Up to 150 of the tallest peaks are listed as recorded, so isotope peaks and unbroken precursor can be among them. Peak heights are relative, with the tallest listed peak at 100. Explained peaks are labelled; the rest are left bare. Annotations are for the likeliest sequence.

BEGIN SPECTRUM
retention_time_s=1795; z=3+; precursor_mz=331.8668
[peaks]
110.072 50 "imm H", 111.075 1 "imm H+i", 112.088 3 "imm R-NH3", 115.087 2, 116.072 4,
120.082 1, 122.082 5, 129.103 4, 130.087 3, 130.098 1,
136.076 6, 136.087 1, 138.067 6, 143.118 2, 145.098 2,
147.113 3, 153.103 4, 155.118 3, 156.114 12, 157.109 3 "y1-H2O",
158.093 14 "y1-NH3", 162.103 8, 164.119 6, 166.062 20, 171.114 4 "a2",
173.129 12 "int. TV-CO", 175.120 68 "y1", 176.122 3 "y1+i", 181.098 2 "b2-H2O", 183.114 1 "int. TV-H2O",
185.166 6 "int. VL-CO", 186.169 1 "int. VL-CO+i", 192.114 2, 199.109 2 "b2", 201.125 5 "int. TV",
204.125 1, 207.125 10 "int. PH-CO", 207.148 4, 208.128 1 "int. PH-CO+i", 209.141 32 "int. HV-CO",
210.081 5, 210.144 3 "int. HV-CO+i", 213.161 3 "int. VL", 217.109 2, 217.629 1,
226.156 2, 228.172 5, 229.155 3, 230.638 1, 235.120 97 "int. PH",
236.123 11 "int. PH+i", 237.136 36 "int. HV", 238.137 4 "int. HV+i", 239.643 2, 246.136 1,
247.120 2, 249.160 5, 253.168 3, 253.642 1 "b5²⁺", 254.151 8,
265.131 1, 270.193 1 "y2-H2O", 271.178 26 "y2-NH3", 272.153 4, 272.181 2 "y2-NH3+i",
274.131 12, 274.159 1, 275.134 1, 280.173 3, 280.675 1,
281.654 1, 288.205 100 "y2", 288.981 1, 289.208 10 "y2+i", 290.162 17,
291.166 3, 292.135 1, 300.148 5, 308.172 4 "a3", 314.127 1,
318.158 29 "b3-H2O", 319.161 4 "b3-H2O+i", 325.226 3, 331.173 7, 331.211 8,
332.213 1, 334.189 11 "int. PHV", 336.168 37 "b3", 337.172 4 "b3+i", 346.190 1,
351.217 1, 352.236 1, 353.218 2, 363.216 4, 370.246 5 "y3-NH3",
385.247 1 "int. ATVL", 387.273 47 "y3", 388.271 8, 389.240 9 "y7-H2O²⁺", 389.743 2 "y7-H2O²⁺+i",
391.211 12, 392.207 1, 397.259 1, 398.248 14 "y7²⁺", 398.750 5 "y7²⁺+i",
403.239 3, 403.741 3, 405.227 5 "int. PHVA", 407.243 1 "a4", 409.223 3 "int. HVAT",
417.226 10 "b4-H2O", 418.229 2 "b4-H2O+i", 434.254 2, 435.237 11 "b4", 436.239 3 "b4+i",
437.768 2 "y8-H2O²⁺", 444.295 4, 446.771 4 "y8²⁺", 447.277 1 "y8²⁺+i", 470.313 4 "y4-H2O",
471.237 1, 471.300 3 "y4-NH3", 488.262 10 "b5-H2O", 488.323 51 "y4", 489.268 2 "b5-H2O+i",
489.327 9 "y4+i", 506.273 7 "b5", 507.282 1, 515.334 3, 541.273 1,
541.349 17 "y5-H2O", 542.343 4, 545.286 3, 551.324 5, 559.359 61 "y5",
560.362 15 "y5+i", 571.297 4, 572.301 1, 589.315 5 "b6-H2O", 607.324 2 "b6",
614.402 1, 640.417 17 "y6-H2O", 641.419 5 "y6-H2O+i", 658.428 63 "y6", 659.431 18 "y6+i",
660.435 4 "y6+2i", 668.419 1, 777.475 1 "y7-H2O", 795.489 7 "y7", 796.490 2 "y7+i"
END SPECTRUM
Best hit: TPHVATVLR [99%]
Modifications: none
Bond coverage: 8 of 8
Organism: Homo sapiens
Observed mass: 992.579 Da
Stretches of unproven order: none

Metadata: Species sampled: Homo sapiens. Digestion of the proteins employed trypsin. Fragmented by HCD.